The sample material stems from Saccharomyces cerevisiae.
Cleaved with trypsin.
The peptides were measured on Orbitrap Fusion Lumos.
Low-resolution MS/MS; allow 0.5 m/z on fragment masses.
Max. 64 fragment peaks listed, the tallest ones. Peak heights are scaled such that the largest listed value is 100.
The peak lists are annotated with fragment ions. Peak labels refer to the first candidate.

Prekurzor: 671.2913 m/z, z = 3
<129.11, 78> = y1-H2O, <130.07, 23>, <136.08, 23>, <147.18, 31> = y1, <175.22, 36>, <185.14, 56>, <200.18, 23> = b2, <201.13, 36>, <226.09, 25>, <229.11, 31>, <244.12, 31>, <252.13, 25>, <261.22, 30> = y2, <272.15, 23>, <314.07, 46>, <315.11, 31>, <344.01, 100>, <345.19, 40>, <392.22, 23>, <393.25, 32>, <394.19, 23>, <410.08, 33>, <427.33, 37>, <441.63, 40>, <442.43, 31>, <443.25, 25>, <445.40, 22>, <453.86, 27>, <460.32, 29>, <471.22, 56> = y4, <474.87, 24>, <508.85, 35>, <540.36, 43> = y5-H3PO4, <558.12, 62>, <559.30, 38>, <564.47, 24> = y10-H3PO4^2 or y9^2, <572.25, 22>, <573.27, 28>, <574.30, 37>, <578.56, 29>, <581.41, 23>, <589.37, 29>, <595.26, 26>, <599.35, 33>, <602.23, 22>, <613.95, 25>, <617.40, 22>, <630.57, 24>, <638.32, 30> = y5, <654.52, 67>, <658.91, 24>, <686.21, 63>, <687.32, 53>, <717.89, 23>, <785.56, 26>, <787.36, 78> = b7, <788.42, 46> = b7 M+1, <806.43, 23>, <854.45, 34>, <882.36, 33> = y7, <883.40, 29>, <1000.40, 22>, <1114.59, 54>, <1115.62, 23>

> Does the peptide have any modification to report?
Yes. Mods: oxidation on M12 and phosphorylation on S13.

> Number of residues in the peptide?
17 amino acid residues.

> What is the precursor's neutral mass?
Subtract 1.00728 from the m/z and multiply the result by 3: 2010.852 Da.

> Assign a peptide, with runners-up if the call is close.
AKDEDIDPMDPM[Oxidation]S[Phospho]PLNK
Confidence: 0.90
Alternatives: AKDEDIDPM[Oxidation]DPMS[Phospho]PLNK, 0.10
Too few site-determining ions to place the modification firmly.

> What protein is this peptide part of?
Uncharacterized protein YMR196W (YMR196W, Q04336), residues 1069 to 1085.

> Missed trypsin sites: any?
Yes, 1; the enzyme did not cut after K2.

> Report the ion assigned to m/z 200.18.
m/z 200.18 represents b2, namely the first 2 residues (AK), charge 1+.

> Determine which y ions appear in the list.
y1, y2, y4, y5 and y7.